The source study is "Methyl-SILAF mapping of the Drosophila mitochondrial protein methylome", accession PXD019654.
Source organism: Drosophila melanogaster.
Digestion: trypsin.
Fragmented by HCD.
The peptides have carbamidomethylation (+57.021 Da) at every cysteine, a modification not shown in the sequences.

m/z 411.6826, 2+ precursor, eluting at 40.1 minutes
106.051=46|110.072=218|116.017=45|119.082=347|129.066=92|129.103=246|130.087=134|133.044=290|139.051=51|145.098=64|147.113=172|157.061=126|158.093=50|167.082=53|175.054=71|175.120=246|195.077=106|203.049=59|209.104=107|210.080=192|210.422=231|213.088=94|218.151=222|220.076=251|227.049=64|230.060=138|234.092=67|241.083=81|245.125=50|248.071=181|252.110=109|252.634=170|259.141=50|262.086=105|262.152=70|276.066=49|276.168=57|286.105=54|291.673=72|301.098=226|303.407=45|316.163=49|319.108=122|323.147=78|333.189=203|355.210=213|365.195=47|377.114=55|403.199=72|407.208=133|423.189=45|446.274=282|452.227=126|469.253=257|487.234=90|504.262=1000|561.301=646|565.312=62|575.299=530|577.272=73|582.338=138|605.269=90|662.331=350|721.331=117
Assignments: [(175.120, "y1"), (276.168, "y2"), (407.208, "y3"), (504.262, "y4"), (252.634, "y4 2+"), (575.299, "y5"), (662.331, "y6"), (248.071, "b2"), (319.108, "b3"), (158.093, "y1-NH3"), (259.141, "y2-NH3"), (487.234, "y4-NH3"), (230.060, "b2-H2O"), (301.098, "b3-H2O"), (133.044, "a1"), (220.076, "a2")]
Top hit: CSAPMTR, 90%
Chemical formula: C31H55N11O11S2
Intensity explained: 39%
Bonds covered: 6 of 6
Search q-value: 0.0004
Protein: GEO08987p1 (Dmel\CG5323, Q7JVK8)
Protein positions: 57-63
Protein's organism: Drosophila melanogaster
Further peaks fit a co-eluting peptide: TCDIASR, 2+, precursor 411.69. Ions: b2 262.086, y2 262.152, y3 333.189, b3 377.114, y4 446.274, y5 561.301, y6 721.331